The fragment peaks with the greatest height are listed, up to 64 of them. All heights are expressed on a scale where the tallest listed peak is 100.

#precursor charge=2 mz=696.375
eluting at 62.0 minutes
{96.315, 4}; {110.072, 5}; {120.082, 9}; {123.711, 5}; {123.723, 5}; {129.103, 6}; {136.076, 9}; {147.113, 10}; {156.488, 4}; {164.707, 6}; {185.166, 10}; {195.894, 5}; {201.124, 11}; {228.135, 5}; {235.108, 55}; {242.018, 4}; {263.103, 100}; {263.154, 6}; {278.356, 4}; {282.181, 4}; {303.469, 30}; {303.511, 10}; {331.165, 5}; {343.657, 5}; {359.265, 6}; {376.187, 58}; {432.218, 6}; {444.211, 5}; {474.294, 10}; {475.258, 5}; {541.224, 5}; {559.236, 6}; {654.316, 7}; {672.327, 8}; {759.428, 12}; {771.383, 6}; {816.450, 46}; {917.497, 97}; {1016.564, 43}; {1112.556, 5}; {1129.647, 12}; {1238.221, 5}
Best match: DFLVTGGLDDLVK, almost certain, 99%
Mods: none
Chemical formula: C63H102N14O21
Monoisotopic mass: 1390.7344 Da
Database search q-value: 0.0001
Protein: Uncharacterized protein (Ski8, Q9XZ19)
Species: Drosophila melanogaster
Marked peaks: {"y_1": 147.11, "y_3": 359.27, "y_4": 474.29, "y_7": 759.43, "y_8": 816.45, "y_9": 917.50, "y_10": 1016.56, "y_11": 1129.65, "b_2": 263.10, "b_3": 376.19, "b_4": 475.26, "y_1-H2O": 129.10, "a_2": 235.11, "internal VT": 201.12, "internal GGL": 228.14, "F immonium": 120.08}

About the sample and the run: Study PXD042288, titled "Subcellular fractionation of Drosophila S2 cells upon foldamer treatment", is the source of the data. Sample source (organism): Drosophila melanogaster. Sample conditions: material: cultured cells; medium: Schneider's Drosophila medium; time: 48 h. Proteins were proteolysed with trypsin. Mass spectrometer: Q Exactive HF. Fragmentation method: HCD.